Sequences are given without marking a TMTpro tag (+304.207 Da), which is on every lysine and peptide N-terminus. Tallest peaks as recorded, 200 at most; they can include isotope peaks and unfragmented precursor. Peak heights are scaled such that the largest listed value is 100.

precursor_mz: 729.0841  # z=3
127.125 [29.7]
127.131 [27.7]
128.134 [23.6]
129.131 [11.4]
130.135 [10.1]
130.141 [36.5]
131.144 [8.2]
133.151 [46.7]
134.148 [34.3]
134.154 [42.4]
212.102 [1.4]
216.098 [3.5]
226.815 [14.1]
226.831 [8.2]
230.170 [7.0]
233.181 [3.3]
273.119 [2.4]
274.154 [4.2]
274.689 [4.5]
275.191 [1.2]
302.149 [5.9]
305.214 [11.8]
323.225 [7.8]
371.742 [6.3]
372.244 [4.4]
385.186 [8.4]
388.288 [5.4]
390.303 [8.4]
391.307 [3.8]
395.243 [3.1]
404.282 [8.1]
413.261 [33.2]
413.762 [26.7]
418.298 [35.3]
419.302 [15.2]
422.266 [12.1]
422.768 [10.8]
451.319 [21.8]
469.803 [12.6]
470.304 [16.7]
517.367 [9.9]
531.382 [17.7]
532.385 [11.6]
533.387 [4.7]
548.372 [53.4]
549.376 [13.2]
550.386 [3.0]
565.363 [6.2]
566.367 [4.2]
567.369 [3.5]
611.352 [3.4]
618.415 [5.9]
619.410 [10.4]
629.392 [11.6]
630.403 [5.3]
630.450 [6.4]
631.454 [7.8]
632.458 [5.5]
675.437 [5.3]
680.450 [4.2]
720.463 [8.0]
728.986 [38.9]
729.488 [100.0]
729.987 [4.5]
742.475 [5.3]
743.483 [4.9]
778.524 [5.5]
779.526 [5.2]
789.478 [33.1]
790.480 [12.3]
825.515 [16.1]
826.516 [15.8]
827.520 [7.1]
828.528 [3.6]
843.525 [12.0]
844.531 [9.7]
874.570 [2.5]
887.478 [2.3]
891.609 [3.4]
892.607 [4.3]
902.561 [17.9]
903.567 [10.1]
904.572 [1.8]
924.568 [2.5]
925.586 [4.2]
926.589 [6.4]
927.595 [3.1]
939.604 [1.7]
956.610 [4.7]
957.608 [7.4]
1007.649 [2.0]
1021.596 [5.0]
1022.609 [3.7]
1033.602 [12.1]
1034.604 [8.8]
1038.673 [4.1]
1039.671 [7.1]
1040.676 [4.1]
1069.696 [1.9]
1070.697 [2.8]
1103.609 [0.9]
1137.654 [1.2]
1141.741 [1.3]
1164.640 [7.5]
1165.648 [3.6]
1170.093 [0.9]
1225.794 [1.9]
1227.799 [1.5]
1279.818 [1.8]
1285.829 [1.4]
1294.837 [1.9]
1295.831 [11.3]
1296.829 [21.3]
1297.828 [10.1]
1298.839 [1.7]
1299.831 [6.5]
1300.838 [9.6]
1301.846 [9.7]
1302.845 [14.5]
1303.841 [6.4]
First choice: VITGNLMMPGFTAPK
Chance of being right: 99%
PTMs: only the fixed ones | Elemental formula: C87[13C]14H167N19[15N]4O25S2 | Monoisotopic mass: 2184.2296 Da | Matched intensity: 43% | Backbone bonds with an ion: 12 of 14 | Order not fixed by the main ion series: P9-F11
Peak annotations: 451.32 (y1), 548.37 (y2), 274.69 (y2++), 619.41 (y3), 720.46 (y4), 1021.60 (y7), 404.28 (b1), 517.37 (b2), 618.42 (b3), 675.44 (b4), 789.48 (b5), 902.56 (b6), 1033.60 (b7), 1164.64 (b8), 874.57 (a6), 273.12 (internal TGN), 302.15 (internal PGF), 305.21 (whole tag), 127.13 (reporter), 127.13 (reporter), 128.13 (reporter), 129.13 (reporter), 130.14 (reporter), 130.14 (reporter), 131.14 (reporter), 133.15 (reporter), 134.15 (reporter), 134.15 (reporter), 275.19 (y2++ iso1), 549.38 (y2 iso1), 790.48 (b5 iso1), 903.57 (b6 iso1), 904.57 (b6 iso2), 1022.61 (y7 iso1), 1034.60 (b7 iso1), 1165.65 (b8 iso1)

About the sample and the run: Proteolysis: trypsin. Instrument used: Orbitrap Fusion Lumos.